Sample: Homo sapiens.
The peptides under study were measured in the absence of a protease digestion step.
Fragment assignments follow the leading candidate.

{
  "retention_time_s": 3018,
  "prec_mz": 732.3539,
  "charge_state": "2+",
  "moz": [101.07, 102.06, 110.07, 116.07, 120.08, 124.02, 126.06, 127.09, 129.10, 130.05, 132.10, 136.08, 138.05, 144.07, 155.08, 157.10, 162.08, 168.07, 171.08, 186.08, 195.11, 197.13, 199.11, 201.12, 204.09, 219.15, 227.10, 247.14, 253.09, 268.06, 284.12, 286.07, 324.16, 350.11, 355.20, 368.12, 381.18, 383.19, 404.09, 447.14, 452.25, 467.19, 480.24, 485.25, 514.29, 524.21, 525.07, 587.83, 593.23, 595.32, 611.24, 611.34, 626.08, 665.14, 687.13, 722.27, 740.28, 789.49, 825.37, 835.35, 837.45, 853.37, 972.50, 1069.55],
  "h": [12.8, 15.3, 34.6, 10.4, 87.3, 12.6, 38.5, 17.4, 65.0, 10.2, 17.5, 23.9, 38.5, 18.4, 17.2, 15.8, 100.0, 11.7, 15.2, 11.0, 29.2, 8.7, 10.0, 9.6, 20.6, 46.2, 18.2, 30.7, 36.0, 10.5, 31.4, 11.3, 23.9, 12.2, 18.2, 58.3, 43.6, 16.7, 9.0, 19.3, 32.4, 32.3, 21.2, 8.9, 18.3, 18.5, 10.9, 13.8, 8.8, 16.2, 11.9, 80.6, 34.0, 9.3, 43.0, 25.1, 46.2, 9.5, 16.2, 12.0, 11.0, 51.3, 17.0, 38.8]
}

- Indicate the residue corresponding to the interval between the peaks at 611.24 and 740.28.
  Subtraction gives 129.04, which matches the residue mass of glutamate (E) (129.04).

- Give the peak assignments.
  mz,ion
611.34,y6
368.12,b3
853.37,b8
740.28,b7
381.18,int PPEG
253.09,b2
110.07,imm(H)
467.19,b4
284.12,int PEG
722.27,b7-H2O
324.16,int PPE
480.24,int PPEGV
524.21,b5
514.29,y5
132.10,y1
383.19,int PEGV
825.37,a8
102.06,imm(E)
350.11,b3-H2O
611.24,b6
593.23,b6-H2O

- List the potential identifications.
  DHDVGSELPPEGVL, secure

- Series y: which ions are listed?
  y1, y5 and y6.

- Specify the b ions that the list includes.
  b2, b3, b4, b5, b6, b7 and b8.

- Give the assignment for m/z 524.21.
  The signal at m/z 524.21 corresponds to b5, namely the first 5 residues (DHDVG), charge 1+.